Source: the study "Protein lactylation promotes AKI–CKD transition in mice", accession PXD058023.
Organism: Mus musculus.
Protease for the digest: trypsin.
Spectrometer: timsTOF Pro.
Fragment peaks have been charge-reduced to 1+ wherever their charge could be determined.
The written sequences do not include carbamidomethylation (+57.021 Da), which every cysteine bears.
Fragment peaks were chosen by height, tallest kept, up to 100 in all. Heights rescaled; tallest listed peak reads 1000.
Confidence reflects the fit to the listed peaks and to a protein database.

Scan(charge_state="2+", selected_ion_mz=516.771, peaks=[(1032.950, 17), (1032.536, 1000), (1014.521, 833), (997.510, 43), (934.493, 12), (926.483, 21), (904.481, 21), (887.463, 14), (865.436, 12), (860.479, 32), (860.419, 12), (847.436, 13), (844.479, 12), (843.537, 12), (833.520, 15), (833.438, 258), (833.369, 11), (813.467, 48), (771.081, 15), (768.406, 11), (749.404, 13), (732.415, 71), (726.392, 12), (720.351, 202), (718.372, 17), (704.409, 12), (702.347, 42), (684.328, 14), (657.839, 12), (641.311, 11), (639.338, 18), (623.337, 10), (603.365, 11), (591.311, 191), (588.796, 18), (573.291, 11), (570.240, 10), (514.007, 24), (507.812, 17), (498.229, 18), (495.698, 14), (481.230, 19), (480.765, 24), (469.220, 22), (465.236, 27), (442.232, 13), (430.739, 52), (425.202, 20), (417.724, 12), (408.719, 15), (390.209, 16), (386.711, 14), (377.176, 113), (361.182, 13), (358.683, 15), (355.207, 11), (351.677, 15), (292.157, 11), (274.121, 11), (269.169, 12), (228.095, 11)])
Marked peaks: 377.176 = y3 +SDR, 591.311 = y4 +K[hydroxyisobutyryl], 720.351 = y5 +E, 833.438 = y6 +L, 904.481 = y7 +A, 442.232 = b4, 573.291 = y4-H2O, 702.347 = y5-H2O, 351.677 = y5-H2O^2, 887.463 = y7-NH3, 425.202 = b4-NH3, 639.338 = b5-NH3, 1032.536 = precursor
Best match: QALEK[hydroxyisobutyryl]SDR
Conf.: 90%
Next best: none found
Modifications: hydroxyisobutyrylation on K5; Elemental formula: C42H73N13O17; Intensity explained: 53%; Cleavages seen: 5 of 7; Neutral mass: 1031.527 Da; Order taken from the database: S6-R8